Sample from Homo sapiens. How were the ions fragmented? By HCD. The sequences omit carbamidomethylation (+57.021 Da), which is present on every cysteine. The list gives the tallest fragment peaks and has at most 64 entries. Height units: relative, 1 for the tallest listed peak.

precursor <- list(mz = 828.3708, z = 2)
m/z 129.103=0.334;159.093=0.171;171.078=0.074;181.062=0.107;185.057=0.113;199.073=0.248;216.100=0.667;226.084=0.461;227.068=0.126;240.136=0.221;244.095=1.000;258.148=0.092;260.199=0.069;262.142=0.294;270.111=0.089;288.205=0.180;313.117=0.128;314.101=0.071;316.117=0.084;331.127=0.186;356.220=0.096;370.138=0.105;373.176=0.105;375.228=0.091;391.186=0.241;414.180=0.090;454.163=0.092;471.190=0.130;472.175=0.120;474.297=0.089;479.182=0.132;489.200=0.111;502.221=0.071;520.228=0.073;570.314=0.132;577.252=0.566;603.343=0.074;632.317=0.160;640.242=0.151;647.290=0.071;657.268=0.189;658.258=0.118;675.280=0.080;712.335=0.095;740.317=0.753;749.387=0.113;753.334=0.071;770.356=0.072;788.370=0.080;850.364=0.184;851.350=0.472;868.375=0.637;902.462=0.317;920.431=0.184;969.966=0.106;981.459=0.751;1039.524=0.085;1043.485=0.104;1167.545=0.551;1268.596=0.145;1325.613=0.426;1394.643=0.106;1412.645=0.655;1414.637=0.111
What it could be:
#1 NESGTWIQYGEEKD 99%
Chemical formula: C71H102N18O28; Error: +9.6 ppm; Bonds covered: 11 of 13; Order not fixed by the main ion series: N1-E2, K13-D14
Assigned peaks: y2 = 262.142 | y3 = 391.186 | y4 = 520.228 | y5 = 577.252 | y6 = 740.317 | y7 = 868.375 | y8 = 981.459 | y9 = 1167.545 | y10 = 1268.596 | y11 = 1325.613 | y12 = 1412.645 | b2 = 244.095 | b3 = 331.127 | b5 = 489.200 | b6 = 675.280 | b7 = 788.370 | y3-H2O = 373.176 | y4-H2O = 502.221 | y7-H2O = 850.364 | y7-NH3 = 851.350 | y12-H2O = 1394.643 | b2-H2O = 226.084 | b2-NH3 = 227.068 | b3-H2O = 313.117 | b3-NH3 = 314.101 | b4-H2O = 370.138 | b5-H2O = 471.190 | b5-NH3 = 472.175 | b6-H2O = 657.268 | b6-NH3 = 658.258 | b7-H2O = 770.356 | b13-NH3^2+ = 753.334 | a2 = 216.100 | internal EK-H2O = 240.136 | internal EK = 258.148 | internal GEE = 316.117 | internal YGEE = 479.182 | imm W = 159.093